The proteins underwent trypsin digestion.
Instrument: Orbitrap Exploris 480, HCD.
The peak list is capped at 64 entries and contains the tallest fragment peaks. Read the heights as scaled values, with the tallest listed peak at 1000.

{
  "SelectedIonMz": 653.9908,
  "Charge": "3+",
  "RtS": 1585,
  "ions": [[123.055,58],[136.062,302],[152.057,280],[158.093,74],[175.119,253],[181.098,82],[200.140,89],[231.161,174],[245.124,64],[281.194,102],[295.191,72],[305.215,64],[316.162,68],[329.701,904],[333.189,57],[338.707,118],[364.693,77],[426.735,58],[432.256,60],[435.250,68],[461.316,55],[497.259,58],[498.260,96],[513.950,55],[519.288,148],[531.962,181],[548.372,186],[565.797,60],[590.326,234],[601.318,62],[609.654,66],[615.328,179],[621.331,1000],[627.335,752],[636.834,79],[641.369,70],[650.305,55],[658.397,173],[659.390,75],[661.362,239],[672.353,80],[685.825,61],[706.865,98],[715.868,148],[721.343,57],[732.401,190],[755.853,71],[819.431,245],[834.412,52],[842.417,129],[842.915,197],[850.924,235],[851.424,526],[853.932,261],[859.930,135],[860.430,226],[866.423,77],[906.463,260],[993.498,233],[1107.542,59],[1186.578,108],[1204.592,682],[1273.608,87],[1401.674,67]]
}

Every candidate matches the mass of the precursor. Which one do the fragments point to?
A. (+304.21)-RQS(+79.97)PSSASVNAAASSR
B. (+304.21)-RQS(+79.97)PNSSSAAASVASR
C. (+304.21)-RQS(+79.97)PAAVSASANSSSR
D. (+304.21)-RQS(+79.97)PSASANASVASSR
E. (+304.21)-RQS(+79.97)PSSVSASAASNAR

B, i.e. (+304.21)-RQS(+79.97)PNSSSAAASVASR. b and y ions matched in the spectrum: 6 for A, 18 for B, 7 for C, 8 for D and 7 for E.

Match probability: 99%
Assigned peaks: 158.093 = y1-NH3 | 175.119 = y1 | 231.161 = b1++ | 245.124 = y2-NH3 | 295.191 = b2++ | 305.215 = whole tag | 316.162 = y3-NH3 | 329.701 = b3-H3PO4++ | 333.189 = y3 | 432.256 = y4 | 435.250 = b5-H3PO4++ | 461.316 = b1 | 519.288 = y5 | 565.797 = b8-H3PO4++ | 590.326 = y6 | 601.318 = b9-H3PO4++ | 621.331 = prec-H3PO4+++ | 636.834 = b10-H3PO4++ | 650.305 = b9++ | 658.397 = b3-H3PO4 | 661.362 = y7 | 672.353 = b11-H3PO4++ | 685.825 = b10++ | 715.868 = b12-H3PO4++ | 721.343 = b11++ | 732.401 = y8 | 755.853 = b12-H2O++ | 819.431 = y9 | 906.463 = y10 | 993.498 = y11 | 1107.542 = y12 | 1186.578 = y13-H2O | 1204.592 = y13 | 1273.608 = y14-H3PO4 | 1401.674 = y15-H3PO4